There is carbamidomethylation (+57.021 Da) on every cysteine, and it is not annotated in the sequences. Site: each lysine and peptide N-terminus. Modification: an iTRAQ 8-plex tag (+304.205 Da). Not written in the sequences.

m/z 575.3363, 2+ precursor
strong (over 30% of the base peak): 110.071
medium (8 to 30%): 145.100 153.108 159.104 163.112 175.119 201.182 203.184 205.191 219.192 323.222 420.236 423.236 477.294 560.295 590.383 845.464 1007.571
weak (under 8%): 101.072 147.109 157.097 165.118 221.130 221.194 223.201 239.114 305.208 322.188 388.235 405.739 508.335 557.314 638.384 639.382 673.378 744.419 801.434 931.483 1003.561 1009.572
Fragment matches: 175.119 is y1 +R, 322.188 is y2 +F, 423.236 is y3 +T, 560.295 is y4 +H, 673.378 is y5 +L, 744.419 is y6 +A, 477.294 is b2 +TA, 590.383 is b3 +L, 405.739 is b5-H2O++, 239.114 is HT internal, 110.071 is imm(H)
Peptide: TALHTFR - 99%
Molecular formula: C45[13C]7H84N15[15N]O13 | Theoretical neutral mass: 1148.6609 Da | Precursor mass error: -2.5 ppm | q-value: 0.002 | Order not shown by the fragments: none

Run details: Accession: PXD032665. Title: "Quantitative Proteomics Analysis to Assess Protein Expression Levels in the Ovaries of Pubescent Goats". Species of origin: Capra hircus. Sample conditions: strain: Anhui white goat; material: ovary; itraq mix: prepubertal and pubertal ovaries. Digestion protease: trypsin. Instrument of acquisition: Q Exactive HF.